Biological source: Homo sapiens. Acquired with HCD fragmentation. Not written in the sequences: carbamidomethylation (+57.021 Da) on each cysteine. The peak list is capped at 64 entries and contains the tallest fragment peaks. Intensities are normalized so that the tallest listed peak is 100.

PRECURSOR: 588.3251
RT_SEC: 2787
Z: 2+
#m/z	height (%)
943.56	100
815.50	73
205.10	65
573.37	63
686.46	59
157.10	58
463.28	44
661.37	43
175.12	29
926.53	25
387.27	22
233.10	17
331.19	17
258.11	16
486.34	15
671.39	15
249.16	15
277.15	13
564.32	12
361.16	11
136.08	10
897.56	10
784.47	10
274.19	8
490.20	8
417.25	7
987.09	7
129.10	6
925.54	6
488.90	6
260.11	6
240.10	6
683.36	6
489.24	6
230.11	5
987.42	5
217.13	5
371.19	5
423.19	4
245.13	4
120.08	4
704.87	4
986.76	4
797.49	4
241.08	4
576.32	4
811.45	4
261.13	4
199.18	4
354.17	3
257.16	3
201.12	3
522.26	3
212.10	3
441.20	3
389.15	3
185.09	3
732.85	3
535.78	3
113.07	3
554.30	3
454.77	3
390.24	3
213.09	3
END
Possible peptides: {"TMQELSVLVR": "confident, 99%"}
Precursor error: -2.0 ppm; Backbone bonds with an ion: 8 of 9; From protein: Guanine nucleotide exchange factor for Rab-3A (RAB3IL1, Q8TBN0); Location: 259-268; Measured neutral mass: 1174.636 Da; Stretches of unproven order: T1-M2
What each peak is: 175.12 is y1 | 201.12 is internal-LS | 205.10 is a2 | 230.11 is internal-QE-CO | 233.10 is b2 | 240.10 is internal-QE-H2O | 257.16 is y2-NH3 | 258.11 is internal-QE | 260.11 is internal-MQ | 274.19 is y2 | 361.16 is b3 | 371.19 is internal-QEL | 387.27 is y3 | 389.15 is internal-MQE | 463.28 is y8-H2O++ | 486.34 is y4 | 490.20 is b4 | 573.37 is y5 | 686.46 is y6 | 797.49 is y7-H2O | 815.50 is y7 | 926.53 is y8-NH3 | 943.56 is y8